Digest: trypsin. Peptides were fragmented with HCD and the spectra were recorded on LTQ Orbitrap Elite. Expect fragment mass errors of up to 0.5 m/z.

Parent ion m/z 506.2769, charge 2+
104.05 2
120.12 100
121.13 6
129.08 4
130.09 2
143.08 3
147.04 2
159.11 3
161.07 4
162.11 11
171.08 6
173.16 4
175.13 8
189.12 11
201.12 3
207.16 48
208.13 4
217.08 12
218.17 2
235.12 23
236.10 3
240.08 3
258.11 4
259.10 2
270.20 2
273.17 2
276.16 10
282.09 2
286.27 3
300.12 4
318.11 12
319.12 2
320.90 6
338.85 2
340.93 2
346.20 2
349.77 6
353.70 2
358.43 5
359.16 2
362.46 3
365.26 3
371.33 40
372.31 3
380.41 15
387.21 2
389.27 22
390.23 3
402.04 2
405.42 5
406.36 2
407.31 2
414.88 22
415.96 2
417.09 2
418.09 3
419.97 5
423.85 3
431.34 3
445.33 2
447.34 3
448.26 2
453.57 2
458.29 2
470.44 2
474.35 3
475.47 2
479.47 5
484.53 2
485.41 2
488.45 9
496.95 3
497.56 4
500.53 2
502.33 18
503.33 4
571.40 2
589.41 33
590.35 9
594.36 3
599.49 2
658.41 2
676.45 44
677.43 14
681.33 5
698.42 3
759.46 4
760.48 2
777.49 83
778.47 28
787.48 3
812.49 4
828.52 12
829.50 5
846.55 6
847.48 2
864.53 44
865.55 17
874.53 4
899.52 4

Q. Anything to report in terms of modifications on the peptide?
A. No modifications to list.

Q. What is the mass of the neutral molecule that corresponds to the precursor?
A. 1010.539 Da, where the mass equals 2 times (m/z − 1.00728).

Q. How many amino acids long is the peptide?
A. 9 residues.

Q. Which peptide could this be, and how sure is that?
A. FSTSSLITR
Est. probability: 0.99

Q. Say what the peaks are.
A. y7 = 777.49 | a2 = 207.16 | y6 = 676.45 | y8 = 864.53 | y5 = 589.41 | y7 13C = 778.47 | b2 = 235.12 | y3 = 389.27 | y4 = 502.33 | y8 13C = 865.55 | y7-H2O++ = 380.41 | y6 13C = 677.43 | b2-H2O = 217.08 | b3-H2O = 318.11 | y2 = 276.16 | y5 13C = 590.35 | y1 = 175.13 | y8-H2O = 846.55 | y4 13C = 503.33 | y7-H2O = 759.46 | y3 13C = 390.23 | y6-H2O = 658.41

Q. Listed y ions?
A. y1, y2, y3, y4, y5, y6, y7 and y8.

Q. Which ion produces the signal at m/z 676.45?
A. m/z 676.45 is labelled y6, which refers to the last 6 residues (SSLITR), charge 1+.

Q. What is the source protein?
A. ABC transporter related (Ccel_1191, B8I0H3, Ruminiclostridium cellulolyticum), residues 286 to 294.

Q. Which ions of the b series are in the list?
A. b2.